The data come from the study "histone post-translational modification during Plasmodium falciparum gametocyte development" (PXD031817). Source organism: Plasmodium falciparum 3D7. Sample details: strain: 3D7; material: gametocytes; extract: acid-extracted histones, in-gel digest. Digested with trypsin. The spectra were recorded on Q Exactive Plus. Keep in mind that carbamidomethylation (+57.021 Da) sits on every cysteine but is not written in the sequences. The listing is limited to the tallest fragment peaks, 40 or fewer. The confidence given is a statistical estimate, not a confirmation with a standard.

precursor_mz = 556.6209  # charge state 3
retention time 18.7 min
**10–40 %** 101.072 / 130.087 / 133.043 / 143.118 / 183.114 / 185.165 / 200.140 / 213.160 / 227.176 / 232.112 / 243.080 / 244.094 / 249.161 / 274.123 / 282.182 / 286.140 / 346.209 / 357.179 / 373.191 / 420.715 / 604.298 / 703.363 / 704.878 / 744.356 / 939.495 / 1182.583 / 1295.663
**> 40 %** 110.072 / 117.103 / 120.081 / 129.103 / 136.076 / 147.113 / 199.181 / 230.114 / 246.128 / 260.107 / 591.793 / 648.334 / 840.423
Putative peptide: VCILGDAVHVEEAQK [secure]
Mods: only the fixed ones | Chemical formula: C71H118N20O24S | Calculated mass: 1666.8349 Da | Error: +3.6 ppm | Backbone bonds with an ion: 9 of 14 | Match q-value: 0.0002 | From protein: 60S ribosomal protein L1, putative (PF3D7_1441200, Q8IL58) | Position in protein: 64-78 | Species: Plasmodium falciparum | Measured neutral mass: 1666.841 Da | Residues whose order the peaks leave open: V1-C2, G5-A7, A13-Q14
Peak assignments: imm(Q) = 101.07; imm(H) = 110.07; y(1)-H2O = 129.10; y(1)-NH3 = 130.09; imm(C(cam)) = 133.04; y(1) = 147.11; int IL-CO = 199.18; int IL = 227.18; a(2) = 232.11; int GDA = 244.09; int CI-CO = 246.13; b(2) = 260.11; int CI = 274.12; int LGD = 286.14; y(3) = 346.21; int LGDA = 357.18; b(3) = 373.19; y(7)^2 = 420.72; y(11)^2 = 591.79; y(5) = 604.30; y(12)^2 = 648.33; y(6) = 703.36; y(13)^2 = 704.88; y(7) = 840.42; y(8) = 939.50; y(11) = 1182.58; y(12) = 1295.66